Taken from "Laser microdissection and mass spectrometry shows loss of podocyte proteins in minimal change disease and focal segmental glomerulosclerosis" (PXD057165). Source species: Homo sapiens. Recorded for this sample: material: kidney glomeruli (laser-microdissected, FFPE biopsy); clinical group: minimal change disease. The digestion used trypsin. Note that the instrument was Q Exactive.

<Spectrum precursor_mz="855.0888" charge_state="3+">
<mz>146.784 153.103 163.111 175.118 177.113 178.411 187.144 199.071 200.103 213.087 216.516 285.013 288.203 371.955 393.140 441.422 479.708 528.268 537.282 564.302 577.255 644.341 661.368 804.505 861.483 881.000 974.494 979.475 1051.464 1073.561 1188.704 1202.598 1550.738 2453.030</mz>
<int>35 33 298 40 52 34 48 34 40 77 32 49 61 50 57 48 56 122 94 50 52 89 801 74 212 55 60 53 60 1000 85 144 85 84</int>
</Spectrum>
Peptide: GIYDQVAGDLDTLEPDSLPFELR, probability 0.90
Modified residues: none
Error: -1.7 ppm
Share of listed intensity explained: 62%
Backbone bonds with an ion: 7 of 22
Order taken from the database: G1-Q5, V6-L13, P15-D16, S17-L18, P19-E21
Annotation: y1+ (175.118); y2+ (288.203); y5+ (661.368); y7+ (861.483); y9+ (1073.561); y9++ (537.282); y10+ (1202.598); b5+ (577.255); y5-NH3+ (644.341); b2-H2O+ (153.103); int(PD) (213.087)